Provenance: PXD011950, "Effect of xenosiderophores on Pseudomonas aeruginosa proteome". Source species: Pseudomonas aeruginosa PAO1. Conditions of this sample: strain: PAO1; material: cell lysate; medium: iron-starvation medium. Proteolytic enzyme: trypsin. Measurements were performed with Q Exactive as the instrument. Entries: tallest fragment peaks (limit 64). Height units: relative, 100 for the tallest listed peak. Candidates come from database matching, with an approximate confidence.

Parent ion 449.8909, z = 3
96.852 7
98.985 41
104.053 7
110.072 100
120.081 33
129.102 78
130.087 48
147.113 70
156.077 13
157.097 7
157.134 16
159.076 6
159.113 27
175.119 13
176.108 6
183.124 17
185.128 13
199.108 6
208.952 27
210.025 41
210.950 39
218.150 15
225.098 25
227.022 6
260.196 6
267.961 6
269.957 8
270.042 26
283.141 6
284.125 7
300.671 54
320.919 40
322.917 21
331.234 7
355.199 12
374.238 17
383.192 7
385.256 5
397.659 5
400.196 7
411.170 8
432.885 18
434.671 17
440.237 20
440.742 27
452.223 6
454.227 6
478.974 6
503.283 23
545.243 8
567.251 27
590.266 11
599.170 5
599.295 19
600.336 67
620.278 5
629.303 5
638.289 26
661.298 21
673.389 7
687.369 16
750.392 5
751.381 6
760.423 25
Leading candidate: GDKGMTASPEGVAK 99%
Chemical formula: C55H94N16O21S; Mass error: +0.6 ppm; Explained intensity: 37%; Species: Pseudomonas aeruginosa; Neutral mass: 1346.651 Da; Residues the ladder does not order: G1-T6
Fragment ions: y1 at 147.113; y2 at 218.150; y3++ at 159.113; y4 at 374.238; y5 at 503.283; y6 at 600.336; y6++ at 300.671; y7 at 687.369; b6 at 590.266; b7 at 661.298; y1-H2O at 129.102; y1-NH3 at 130.087; b3-H2O at 283.141; b3-NH3 at 284.125; PEGV internal at 383.192; PEGVA internal at 454.227; imm M at 104.053